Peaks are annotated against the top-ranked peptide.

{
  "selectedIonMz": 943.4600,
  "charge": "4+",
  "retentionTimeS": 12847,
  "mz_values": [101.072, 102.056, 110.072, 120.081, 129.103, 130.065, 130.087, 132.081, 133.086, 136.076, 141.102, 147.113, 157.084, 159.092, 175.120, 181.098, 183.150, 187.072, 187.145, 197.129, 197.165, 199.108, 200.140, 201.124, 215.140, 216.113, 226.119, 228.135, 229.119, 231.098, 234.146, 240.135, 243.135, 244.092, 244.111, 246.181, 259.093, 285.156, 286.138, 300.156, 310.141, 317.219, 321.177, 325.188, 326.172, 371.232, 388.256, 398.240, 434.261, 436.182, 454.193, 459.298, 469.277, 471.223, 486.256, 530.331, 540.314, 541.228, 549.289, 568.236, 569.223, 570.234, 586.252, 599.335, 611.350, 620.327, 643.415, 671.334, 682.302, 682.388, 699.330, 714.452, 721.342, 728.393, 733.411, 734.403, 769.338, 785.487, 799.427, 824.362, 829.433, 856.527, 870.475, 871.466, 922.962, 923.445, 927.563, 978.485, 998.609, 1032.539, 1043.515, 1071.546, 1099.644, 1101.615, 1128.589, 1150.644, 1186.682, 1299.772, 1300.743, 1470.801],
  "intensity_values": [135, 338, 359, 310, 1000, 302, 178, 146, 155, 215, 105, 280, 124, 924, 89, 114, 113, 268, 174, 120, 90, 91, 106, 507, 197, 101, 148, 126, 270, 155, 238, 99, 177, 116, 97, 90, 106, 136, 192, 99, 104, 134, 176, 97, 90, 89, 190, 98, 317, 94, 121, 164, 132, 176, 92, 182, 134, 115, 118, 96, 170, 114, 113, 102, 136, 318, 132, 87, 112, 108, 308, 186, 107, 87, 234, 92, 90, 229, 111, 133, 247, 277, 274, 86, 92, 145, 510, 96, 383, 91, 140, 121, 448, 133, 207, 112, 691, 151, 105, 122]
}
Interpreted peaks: y1 +K at 147.113; y2 +S at 234.146; y3 +S at 321.177; y4 +L at 434.261; y5 +D at 549.289; y6 +A at 620.327; y7 +I at 733.411; y8 +H at 870.475; y14²⁺ at 799.427; y18²⁺ at 1043.515; b3 +KIE at 371.232; b4 +D at 486.256; b5 +L at 599.335; b7 +TE at 829.433; b9 +LE at 1071.546; b10 +G at 1128.589; y1-H2O at 129.103; y1-NH3 at 130.087; b6-H2O at 682.388; internal-LEG at 300.156; immonium Q at 101.072; immonium E at 102.056; immonium H at 110.072; immonium W at 159.092
Match: KIEDLTELEGWEELEDN(deam)EKEQITQHIADLSSK
Confidence in the match: 0.45
Runners-up: KIEDLTELEGWEELEDNEKEQITQHIADLSSK selected as M+1, probability 0.40; KIEDLTELEGWEELEDNEKEQ(deam)ITQHIADLSSK, probability 0.05; KIEDLTELEGWEELEDNEKEQITQ(deam)HIADLSSK, probability 0.05
From protein: DNA ligase 3 (LIG3, P49916)
Protein positions: 156-187
Species: Homo sapiens
Neutral mass: 3769.811 Da

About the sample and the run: The sample material stems from Homo sapiens. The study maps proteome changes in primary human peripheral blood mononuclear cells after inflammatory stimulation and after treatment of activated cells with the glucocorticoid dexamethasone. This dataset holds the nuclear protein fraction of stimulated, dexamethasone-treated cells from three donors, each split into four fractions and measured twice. Experimental condition: material: peripheral blood mononuclear cells; treatment: inflammatory stimulation plus dexamethasone; extract: nuclear proteins; method: Q Exactive LC-MS/MS. Enzymatic digestion was performed using trypsin. Dissociation method: HCD.